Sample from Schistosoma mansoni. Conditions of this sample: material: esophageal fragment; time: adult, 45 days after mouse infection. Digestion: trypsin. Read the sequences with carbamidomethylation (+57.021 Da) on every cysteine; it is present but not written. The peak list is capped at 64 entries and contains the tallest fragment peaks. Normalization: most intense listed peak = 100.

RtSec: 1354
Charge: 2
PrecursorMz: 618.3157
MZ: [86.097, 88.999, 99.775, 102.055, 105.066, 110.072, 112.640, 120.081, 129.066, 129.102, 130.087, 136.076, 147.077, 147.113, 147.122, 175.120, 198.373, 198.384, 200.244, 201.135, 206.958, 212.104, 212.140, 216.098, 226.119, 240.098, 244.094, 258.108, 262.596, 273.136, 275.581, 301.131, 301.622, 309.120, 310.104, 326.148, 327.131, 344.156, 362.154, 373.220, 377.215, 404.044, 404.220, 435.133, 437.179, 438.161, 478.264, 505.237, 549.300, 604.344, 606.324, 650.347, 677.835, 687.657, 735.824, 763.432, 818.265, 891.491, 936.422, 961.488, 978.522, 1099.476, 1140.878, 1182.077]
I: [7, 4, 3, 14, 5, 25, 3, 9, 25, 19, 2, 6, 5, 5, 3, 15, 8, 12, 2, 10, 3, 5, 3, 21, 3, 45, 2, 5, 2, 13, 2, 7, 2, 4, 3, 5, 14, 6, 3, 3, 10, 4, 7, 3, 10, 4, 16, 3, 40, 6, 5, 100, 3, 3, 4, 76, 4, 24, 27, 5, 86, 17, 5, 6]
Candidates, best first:
#1 EQSQLTATTTR	almost certain, 99%
Chemical formula: C49H86N16O21
Monoisotopic mass: 1234.6153 Da
Precursor mass error: +1.2 ppm
Cleavages seen: 8 of 10
Protein: Pre-mRNA-processing-splicing factor 8 (A0A5K4F5C0)
Stretches of unproven order: E1-Q2
Identified fragments: y1 175.120; y3 377.215; y4 478.264; y5 549.300; y6 650.347; y7 763.432; y8 891.491; y9 978.522; b2 258.108; y9-NH3 961.488; b2-H2O 240.098; b3-H2O 327.131; a1 102.055; internal-QS 216.098; internal-QSQ-H2O 326.148; internal-QSQ 344.156; imm. L/I 86.097